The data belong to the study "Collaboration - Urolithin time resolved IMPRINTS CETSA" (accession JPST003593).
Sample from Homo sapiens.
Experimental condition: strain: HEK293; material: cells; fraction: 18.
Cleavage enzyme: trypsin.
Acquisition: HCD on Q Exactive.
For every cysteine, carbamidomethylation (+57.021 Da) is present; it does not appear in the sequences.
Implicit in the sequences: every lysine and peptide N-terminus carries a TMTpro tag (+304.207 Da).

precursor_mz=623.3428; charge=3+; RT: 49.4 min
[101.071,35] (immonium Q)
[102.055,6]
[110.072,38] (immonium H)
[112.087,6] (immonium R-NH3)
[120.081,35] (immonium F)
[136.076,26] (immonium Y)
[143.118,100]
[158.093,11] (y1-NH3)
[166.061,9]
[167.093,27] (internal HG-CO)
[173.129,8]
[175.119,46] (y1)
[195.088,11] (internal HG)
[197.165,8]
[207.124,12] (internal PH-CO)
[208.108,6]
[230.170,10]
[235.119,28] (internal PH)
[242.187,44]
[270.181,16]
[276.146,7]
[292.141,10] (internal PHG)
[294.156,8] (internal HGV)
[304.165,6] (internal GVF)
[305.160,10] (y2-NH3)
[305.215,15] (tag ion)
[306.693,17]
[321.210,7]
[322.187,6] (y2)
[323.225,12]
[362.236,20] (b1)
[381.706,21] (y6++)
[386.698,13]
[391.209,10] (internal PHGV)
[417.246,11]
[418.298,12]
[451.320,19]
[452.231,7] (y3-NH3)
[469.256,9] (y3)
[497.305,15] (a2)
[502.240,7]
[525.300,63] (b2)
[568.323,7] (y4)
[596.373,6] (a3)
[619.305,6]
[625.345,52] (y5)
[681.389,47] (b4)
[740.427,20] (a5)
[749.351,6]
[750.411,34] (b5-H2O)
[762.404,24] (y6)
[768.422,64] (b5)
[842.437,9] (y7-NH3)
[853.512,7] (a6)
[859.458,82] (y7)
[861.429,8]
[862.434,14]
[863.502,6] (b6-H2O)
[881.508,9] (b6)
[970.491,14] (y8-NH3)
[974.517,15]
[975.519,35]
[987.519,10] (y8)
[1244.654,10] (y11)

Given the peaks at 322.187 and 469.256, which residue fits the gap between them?
The interval measures 147.069 and matches phenylalanine (F), residue mass 147.068.

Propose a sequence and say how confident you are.
GYVGSIQPHGVFFR (0.99)

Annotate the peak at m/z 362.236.
What appears at m/z 362.236 is b1, namely the first residue (G), charge 1+.

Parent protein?
Protein RRP5 homolog (PDCD11, Q14690), residues 1329 to 1342.

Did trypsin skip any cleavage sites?
No.